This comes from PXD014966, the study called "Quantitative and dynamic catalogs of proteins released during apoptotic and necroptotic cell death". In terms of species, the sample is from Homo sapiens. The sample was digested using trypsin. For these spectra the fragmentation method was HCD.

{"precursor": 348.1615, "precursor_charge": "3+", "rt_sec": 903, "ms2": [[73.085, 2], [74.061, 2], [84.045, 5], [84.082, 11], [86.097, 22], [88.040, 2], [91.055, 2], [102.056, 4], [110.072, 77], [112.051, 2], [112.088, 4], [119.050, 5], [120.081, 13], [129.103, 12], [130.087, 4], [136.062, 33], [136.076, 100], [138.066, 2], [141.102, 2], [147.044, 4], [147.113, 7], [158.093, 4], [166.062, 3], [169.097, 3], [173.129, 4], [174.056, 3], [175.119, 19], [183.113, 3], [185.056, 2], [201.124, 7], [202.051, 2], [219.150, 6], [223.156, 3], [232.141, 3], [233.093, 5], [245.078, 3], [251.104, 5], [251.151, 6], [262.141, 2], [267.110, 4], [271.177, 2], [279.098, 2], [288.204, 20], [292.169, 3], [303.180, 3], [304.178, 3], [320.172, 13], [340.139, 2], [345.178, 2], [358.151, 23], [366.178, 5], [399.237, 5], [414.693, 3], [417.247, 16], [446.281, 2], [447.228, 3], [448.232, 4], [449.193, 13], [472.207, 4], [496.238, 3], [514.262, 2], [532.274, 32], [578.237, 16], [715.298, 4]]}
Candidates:
  VDLHEGC[+57.0215]GR | very high, 99%
Modifications: carbamidomethylation on C7
Chemical formula: C41H67N15O15S
Theoretical neutral mass: 1041.4662 Da
Precursor error: -3.4 ppm
Cleavages seen: 7 of 8
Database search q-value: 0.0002
Source protein: E3 ubiquitin-protein ligase MYCBP2 (MYCBP2, O75592)
Measured neutral mass: 1041.463 Da
Order not shown by the fragments: G6-C7
Explained peaks: 110.072 imm. H | 358.151 y6^2 | 86.097 imm. L/I | 175.119 y1 | 578.237 y5 | 449.193 y4 | 84.045 imm. E-18 | 366.178 int(DLH) | 472.207 y8^2 | 102.056 imm. E | 158.093 y1-17 | 715.298 y6 | 112.088 imm. R-17 | 232.141 y2 | 414.693 y7^2 | 88.040 imm. D